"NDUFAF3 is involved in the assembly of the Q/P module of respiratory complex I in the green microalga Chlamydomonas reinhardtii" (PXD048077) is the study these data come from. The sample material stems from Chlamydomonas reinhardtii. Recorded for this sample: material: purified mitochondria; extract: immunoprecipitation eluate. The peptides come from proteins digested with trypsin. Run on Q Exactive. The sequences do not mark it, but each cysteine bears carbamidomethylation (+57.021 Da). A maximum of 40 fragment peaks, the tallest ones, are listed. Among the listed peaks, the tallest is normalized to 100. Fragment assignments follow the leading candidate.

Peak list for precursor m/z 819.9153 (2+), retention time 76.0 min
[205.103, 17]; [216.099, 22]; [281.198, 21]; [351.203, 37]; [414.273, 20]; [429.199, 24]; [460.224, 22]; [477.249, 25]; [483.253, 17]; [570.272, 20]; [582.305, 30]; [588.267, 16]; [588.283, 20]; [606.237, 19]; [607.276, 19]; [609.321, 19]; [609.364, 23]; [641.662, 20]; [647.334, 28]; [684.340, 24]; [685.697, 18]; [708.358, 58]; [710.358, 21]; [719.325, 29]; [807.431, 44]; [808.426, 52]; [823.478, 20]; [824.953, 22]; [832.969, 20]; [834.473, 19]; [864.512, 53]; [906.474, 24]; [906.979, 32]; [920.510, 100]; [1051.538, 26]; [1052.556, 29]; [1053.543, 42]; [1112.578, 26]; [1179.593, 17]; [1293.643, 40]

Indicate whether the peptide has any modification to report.
No, nothing to report.

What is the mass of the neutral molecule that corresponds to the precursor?
The calculation (m/z − 1.00728) × 2 returns 1637.816 Da.

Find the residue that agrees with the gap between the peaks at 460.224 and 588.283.
The match is glutamine (Q): gap 128.059, residue mass 128.059.

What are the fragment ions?
351.20 y3
708.36 y6
807.43 y7
920.51 y8
1051.54 y9
1179.59 y10
1293.64 y11
647.33 y11++
460.22 b4
588.28 b5
719.33 b6
570.27 b5-H2O
205.10 a2

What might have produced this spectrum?
MTLNQMLVELDGFK, high, 99%

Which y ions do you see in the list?
y3, y6, y7, y8, y9, y10 and y11.

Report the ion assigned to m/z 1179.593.
Assignment for m/z 1179.593: y10, i.e. the last 10 residues (QMLVELDGFK), charge 1+.